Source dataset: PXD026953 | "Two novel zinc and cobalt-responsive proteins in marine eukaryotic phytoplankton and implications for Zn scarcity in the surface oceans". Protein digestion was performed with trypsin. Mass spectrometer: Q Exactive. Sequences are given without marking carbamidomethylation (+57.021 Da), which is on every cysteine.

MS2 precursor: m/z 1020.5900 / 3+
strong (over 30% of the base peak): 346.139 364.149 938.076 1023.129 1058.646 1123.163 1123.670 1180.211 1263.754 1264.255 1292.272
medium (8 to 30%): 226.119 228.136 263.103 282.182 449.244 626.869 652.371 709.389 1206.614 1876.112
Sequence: FDTIGPALEAGLPATVVVDRPVIQQILVK
How sure: 90%
Modifications: none; Formula: C141H235N35O40; Monoisotopic mass: 3058.7431 Da; Matched intensity: 81%; From protein: FAD-binding domain-containing protein (THAPSDRAFT_270370, B8C448); Location: 250-278; Neutral mass: 3058.748 Da
Interpreted peaks: internal GPA at 226.12 | b2 at 263.10 | internal PAL at 282.18 | b3-H2O at 346.14 | b3 at 364.15 | y17 2+ at 938.08 | y19 2+ at 1023.13 | y20 2+ at 1058.65 | y21 2+ at 1123.16 | y21 2+ M+1 at 1123.67 | y24 2+ at 1263.75 | y24 2+ M+1 at 1264.26 | y25 2+ at 1292.27